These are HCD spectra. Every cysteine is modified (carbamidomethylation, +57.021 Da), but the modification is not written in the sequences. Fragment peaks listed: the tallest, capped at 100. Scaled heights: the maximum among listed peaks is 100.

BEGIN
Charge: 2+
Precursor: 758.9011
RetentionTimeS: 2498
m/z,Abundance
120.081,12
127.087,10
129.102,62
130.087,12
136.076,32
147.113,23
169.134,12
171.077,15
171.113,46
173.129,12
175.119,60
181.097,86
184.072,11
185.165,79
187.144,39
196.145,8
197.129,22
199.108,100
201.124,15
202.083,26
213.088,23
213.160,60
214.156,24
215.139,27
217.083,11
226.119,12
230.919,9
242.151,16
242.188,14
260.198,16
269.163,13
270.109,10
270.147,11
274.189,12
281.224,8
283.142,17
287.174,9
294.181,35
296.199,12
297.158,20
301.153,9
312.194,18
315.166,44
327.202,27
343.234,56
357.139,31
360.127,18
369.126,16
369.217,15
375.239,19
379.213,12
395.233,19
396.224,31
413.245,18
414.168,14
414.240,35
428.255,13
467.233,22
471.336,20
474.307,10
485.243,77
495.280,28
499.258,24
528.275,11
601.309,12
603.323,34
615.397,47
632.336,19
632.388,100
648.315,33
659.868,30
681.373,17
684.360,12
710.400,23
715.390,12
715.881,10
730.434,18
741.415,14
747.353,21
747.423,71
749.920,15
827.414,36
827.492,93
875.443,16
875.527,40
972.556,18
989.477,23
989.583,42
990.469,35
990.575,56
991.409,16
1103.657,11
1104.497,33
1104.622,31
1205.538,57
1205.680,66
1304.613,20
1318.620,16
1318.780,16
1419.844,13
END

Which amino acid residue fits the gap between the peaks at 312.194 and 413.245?
The residue matching the gap of 101.051 is threonine (T), residue mass 101.048.

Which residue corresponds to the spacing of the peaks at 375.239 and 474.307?
Measured gap 99.068 versus residue mass 99.068: a match to valine (V).

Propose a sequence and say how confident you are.
PTITDNKDGTVTVR
Reliability: very strong, 99%

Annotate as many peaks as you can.
175.119 is y1 | 274.189 is y2 | 375.239 is y3 | 474.307 is y4 | 632.388 is y6 | 495.280 is y9^2 | 603.323 is y11^2 | 659.868 is y12^2 | 199.108 is b2 | 312.194 is b3 | 413.245 is b4 | 528.275 is b5 | 181.097 is b2-H2O | 294.181 is b3-H2O | 395.233 is b4-H2O | 171.113 is a2

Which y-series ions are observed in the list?
y1, y2, y3, y4, y6, y9, y11 and y12.

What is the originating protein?
Filamin-A (FLNA, P21333), residues 1818 to 1831.

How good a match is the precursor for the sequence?
Theoretical m/z = 758.9019, thus error = -1.1 ppm.